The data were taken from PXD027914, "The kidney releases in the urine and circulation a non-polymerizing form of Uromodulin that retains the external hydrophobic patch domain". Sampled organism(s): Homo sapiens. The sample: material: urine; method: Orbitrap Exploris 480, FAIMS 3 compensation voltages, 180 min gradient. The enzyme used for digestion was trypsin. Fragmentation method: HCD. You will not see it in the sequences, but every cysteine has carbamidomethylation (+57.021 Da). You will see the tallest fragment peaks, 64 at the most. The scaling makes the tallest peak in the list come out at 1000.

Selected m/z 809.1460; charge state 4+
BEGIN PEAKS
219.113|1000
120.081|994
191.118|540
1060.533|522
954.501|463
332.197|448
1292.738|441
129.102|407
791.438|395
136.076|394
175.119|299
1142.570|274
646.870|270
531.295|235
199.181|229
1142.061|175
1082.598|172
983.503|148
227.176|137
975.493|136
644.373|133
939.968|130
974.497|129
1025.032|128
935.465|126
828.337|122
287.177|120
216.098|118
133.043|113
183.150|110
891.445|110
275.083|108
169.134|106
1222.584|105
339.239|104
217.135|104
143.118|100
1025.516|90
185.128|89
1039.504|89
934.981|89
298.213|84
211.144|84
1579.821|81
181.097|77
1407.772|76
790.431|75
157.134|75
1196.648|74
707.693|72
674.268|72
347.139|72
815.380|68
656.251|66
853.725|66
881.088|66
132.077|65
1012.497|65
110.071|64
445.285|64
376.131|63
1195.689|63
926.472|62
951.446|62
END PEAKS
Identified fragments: {"175.119": "y1+", "531.295": "y4+", "644.373": "y5+", "791.438": "y6+", "954.501": "y7+", "1082.598": "y8+", "1195.689": "y9+", "1292.738": "y10+", "646.870": "y10++", "1407.772": "y11+", "1579.821": "y13+", "790.431": "y13++", "974.497": "y17++", "1025.032": "y18++", "1060.533": "y19++", "1142.061": "y20++", "219.113": "b2+", "332.197": "b3+", "445.285": "b4+", "951.446": "b8+", "191.118": "a2+", "157.134": "int(AL-CO)", "183.150": "int(PL-CO)", "185.128": "int(AL)", "199.181": "int(LL-CO)", "211.144": "int(PL)", "216.098": "int(TN)", "227.176": "int(LL)", "275.083": "int(NC)", "298.213": "int(ALL)", "339.239": "int(PLK)", "347.139": "int(MTN)", "376.131": "int(TNC)", "120.081": "immonium F", "133.043": "immonium C(cam)", "136.076": "immonium Y", "1142.570": "y20++ isotope"}
Suggested sequence: FALLMTNCYATPSSN(-17.03)ATDPLKYFIIQDR [likely]